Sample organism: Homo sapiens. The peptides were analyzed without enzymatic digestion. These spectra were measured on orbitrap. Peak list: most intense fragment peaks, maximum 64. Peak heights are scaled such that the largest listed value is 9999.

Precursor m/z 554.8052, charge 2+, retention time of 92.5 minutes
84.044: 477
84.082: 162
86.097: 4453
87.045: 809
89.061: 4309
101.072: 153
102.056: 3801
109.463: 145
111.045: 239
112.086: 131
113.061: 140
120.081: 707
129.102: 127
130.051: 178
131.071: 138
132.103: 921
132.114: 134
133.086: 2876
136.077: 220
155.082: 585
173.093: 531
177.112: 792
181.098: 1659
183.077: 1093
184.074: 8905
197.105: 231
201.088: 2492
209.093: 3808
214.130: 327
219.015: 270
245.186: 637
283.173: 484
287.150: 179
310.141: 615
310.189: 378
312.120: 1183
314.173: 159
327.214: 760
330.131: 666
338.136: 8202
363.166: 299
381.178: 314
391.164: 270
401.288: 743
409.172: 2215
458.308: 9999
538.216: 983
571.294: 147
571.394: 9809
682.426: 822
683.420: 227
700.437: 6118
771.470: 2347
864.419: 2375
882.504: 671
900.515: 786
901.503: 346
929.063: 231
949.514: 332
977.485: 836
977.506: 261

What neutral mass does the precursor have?
Evaluating 2 × (m/z − 1.00728) gives 1107.596 Da.

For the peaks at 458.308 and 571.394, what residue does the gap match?
The peaks are 113.086 apart, matching leucine or isoleucine (L/I) with residue mass 113.084.

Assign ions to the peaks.
132.103 (y1 +L) | 245.186 (y2 +L) | 401.288 (y3 +R) | 458.308 (y4 +G) | 571.394 (y5 +L) | 700.437 (y6 +E) | 771.470 (y7 +A) | 900.515 (y8 +E) | 209.093 (b2 +[Gln->pyro-Glu]-QP) | 338.136 (b3 +E) | 409.172 (b4 +A) | 538.216 (b5 +E) | 864.419 (b8 +LGR) | 977.506 (b9 +L) | 682.426 (y6-H2O) | 882.504 (y8-H2O) | 391.164 (b4-H2O) | 84.044 (a1) | 181.098 (a2) | 310.141 (a3) | 381.178 (a4) | 949.514 (a9) | 173.093 (int. EA-CO) | 183.077 (int. EA-H2O) | 201.088 (int. EA) | 214.130 (int. GR) | 312.120 (int. EAE-H2O) | 314.173 (int. AEL) | 327.214 (int. LGR) | 330.131 (int. EAE) | 86.097 (imm. L/I) | 101.072 (imm. Q) | 102.056 (imm. E) | 112.086 (imm. R-NH3)

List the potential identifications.
[Gln->pyro-Glu]-QPEAELGRLL (almost certain, 99%)

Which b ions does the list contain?
b2, b3, b4, b5, b8 and b9.